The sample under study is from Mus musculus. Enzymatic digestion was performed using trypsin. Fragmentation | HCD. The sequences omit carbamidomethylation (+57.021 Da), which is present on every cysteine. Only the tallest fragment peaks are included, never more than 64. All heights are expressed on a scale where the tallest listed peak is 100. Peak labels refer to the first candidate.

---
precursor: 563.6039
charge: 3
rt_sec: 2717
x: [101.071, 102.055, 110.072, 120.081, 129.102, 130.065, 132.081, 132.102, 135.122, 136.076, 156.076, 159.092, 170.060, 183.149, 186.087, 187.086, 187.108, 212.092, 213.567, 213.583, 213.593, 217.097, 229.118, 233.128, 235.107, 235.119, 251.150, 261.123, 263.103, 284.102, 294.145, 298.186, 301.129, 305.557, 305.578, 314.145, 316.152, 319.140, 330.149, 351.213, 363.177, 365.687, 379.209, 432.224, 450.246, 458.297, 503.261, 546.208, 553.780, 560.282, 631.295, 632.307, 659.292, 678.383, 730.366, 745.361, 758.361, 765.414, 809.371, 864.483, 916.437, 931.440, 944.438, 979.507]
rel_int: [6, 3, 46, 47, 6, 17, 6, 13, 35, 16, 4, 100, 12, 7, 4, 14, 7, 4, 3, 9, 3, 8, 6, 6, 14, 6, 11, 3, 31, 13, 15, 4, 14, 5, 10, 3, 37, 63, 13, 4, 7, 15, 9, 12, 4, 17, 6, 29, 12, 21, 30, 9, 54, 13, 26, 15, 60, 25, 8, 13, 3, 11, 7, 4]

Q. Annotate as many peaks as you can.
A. 159.092 imm W | 319.140 y2 | 758.361 b6 | 659.292 b5 | 110.072 imm H | 631.295 a5 | 546.208 b4 | 730.366 a6 | 560.282 y5 | 136.076 imm Y | 745.361 y7 | 301.129 y2-H2O | 330.149 b5^2+ | 432.224 y3 | 931.440 y8 | 251.150 int LH | 632.307 a5 iso1 | 379.209 int GALH | 944.438 b7 | 503.261 y4 | 186.087 int NA | 916.437 a7 | 314.145 int NAGA

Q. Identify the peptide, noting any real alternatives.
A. CDRNLVWNAGALHY
Certainty: 0.99

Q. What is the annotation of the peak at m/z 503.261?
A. The m/z 503.261 peak is y4, meaning the last 4 residues (ALHY), charge 1+.

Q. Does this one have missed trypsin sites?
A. 1, located after R3.